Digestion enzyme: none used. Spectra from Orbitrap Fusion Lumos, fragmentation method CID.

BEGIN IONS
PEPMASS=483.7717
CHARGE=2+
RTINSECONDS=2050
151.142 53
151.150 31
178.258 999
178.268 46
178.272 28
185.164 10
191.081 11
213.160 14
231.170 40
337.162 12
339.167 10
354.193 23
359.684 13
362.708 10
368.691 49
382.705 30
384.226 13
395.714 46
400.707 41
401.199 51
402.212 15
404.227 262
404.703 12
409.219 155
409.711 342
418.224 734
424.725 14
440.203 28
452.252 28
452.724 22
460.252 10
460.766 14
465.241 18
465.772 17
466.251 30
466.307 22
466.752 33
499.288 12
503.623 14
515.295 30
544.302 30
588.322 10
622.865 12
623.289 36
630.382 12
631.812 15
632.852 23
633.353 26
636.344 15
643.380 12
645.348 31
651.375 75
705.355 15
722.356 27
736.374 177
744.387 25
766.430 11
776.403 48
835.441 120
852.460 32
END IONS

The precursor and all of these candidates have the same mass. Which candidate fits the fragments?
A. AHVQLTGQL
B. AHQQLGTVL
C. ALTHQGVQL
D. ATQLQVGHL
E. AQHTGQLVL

Final answer: E, AQHTGQLVL. Matching the b and y ions to the spectrum gives 3 for A, 7 for B, 4 for C, 2 for D and 9 for E.

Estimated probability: 0.99
What each peak is: {"y2 +VL": 231.170, "y6": 630.382, "y7^2 +H": 384.226, "b3 +AQH": 337.162, "b6 +TGQ": 623.289, "b7 +L": 736.374, "b7^2": 368.691, "b8 +V": 835.441, "b8^2": 418.224, "y2-H2O": 213.160, "b7-H2O^2": 359.684, "b8-H2O^2": 409.219, "b8-NH3^2": 409.711}